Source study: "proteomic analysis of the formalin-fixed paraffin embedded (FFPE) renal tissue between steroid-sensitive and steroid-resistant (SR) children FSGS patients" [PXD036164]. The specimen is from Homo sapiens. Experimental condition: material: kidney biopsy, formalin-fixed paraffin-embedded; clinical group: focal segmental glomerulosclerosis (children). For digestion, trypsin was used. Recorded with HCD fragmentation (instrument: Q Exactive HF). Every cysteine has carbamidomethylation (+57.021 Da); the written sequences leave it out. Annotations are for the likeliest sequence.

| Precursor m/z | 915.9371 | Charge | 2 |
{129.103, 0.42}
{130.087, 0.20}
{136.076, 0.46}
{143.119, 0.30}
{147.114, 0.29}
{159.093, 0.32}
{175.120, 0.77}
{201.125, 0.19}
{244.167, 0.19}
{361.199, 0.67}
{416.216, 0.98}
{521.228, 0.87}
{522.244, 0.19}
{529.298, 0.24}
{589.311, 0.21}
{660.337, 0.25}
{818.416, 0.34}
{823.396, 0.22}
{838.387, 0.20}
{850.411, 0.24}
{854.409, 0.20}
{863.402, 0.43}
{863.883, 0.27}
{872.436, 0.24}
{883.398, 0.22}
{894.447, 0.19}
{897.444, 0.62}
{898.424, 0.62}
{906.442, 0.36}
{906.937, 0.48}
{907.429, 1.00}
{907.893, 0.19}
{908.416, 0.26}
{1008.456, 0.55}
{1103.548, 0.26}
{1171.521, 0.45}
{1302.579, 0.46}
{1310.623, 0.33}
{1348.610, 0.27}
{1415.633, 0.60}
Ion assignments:
175.120: y1
361.199: y2
521.228: y3
1008.456: y8
1171.521: y9
1302.579: y10
1415.633: y11
416.216: b4
529.298: b5
660.337: b6
823.396: b7
1310.623: b12
906.442: b8-H2O
589.311: b11-H2O++
906.937: precursor-H2O++
907.429: precursor-NH3++
136.076: Imm-Y
159.093: Imm-W
Peptide: K(me)GTDIMYTGTLDCWR 50% / KGTD(me)IMYTGTLDCWR 35%
Too few site-determining ions to place the modification firmly.
Protein's organism: Homo sapiens